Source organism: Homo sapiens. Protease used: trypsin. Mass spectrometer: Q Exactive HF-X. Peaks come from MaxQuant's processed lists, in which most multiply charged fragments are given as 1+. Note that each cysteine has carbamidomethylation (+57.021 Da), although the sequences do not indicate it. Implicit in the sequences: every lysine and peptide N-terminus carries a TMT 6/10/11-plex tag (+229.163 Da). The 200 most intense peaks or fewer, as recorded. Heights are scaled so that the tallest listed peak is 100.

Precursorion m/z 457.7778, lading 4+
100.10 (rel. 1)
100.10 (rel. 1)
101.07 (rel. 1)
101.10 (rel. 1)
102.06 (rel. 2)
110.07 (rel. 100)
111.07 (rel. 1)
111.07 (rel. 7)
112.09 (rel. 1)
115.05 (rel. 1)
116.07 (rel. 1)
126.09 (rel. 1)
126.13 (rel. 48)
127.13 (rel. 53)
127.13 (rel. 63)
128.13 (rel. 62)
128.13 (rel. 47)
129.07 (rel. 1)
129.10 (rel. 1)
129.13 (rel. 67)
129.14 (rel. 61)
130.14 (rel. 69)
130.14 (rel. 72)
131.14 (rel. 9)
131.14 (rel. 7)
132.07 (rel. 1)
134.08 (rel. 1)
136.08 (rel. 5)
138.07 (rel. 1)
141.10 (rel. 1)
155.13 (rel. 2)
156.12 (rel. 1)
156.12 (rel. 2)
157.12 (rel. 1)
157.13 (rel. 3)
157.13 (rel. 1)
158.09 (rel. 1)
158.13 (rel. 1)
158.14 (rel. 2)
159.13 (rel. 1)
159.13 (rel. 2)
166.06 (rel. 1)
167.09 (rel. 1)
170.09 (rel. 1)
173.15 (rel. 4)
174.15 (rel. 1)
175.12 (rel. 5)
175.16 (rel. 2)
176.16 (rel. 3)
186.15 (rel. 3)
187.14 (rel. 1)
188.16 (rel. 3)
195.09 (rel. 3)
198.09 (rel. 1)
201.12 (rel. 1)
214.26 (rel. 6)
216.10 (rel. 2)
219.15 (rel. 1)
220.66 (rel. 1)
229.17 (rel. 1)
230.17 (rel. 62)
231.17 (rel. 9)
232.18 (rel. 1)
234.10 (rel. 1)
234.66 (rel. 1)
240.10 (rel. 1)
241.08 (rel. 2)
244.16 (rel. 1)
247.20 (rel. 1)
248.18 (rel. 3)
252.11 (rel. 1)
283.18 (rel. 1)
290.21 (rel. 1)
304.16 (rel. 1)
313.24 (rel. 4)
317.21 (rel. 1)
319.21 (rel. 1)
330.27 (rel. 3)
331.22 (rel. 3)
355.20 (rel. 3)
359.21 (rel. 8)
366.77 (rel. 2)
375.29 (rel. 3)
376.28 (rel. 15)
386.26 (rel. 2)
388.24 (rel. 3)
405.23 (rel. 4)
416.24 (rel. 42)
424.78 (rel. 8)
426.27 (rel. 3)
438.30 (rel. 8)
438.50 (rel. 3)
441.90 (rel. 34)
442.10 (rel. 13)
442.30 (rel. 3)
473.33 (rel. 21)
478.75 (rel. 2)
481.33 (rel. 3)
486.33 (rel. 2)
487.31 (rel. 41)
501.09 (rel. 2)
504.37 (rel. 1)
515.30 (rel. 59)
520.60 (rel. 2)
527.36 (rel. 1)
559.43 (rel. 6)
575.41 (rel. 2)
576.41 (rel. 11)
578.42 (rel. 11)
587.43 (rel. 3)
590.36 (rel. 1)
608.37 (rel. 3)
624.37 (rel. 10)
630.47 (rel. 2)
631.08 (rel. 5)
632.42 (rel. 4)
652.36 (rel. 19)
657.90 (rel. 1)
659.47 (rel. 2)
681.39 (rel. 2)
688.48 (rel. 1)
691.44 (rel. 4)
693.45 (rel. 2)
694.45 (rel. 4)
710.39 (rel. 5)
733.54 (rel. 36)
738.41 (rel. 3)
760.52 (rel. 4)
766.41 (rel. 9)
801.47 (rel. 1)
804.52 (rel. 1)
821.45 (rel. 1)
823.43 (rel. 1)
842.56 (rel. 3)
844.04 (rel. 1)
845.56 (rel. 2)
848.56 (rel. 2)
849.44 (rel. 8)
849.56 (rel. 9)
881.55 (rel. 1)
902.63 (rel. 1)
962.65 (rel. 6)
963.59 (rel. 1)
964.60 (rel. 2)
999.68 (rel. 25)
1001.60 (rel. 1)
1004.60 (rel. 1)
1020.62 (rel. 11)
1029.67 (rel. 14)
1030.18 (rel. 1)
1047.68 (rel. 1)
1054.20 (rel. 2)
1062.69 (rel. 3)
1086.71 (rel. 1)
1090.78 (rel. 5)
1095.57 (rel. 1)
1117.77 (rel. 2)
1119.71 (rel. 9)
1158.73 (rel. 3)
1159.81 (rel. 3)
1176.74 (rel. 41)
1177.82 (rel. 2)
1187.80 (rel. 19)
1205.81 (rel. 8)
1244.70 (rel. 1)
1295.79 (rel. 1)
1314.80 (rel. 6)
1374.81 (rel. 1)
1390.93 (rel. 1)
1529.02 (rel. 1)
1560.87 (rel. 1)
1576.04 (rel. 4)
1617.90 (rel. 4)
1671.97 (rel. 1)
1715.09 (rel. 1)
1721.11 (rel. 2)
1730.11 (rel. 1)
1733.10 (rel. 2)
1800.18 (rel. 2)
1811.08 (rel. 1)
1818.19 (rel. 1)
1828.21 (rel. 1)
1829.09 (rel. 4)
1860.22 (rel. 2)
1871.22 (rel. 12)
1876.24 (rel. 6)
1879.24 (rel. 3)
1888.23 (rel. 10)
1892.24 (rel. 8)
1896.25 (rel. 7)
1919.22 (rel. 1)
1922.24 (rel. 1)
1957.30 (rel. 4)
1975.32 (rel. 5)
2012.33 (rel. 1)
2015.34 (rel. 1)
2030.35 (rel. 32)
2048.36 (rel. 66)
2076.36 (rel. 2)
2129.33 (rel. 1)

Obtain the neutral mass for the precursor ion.
1827.082 Da, i.e. (m/z − 1.00728) × 4.

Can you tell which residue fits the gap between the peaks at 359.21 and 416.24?
Gap of 57.03 observed, consistent with residue mass 57.02 for glycine (G).

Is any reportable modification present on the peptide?
Yes, the peptide carries deamidation on N9.

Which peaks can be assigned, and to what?
y1 +K	376.28
y2 +K	733.54
y3 +N(deam)	848.56
y3(2+)	424.78
y4(2+) +L	481.33
y5 +T	1062.69
y6 +G	1119.71
y7 +G	1176.74
b1 +E	359.21
b2 +G	416.24
b3 +V	515.30
b4 +H	652.36
b5(2+) +G	355.20
b6 +G	766.41
b9 +TLN(deam)	1095.57
y7-18	1158.73
y8-18	1295.79
b7-18	849.44
a1	331.22
a2	388.24
a3	487.31
a4	624.37
a6	738.41
GG internal	115.05
HG-28 internal	167.09
HG internal	195.09
GGT-18 internal	198.09
GGT internal	216.10
HGG internal	252.11
imm. E	102.06
imm. H	110.07
intact tag	230.17
reporter	126.13
reporter	127.13
reporter	127.13
reporter	128.13
reporter	128.13
reporter	129.13
reporter	129.14
reporter	130.14
reporter	130.14
reporter	131.14
reporter	131.14
imm. H isotope	111.07
intact tag isotope	231.17
intact tag 2nd isotope	232.18

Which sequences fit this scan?
EGVHGGTLN(deam)KK - very high

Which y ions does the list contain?
y1, y2, y3, y4, y5, y6 and y7.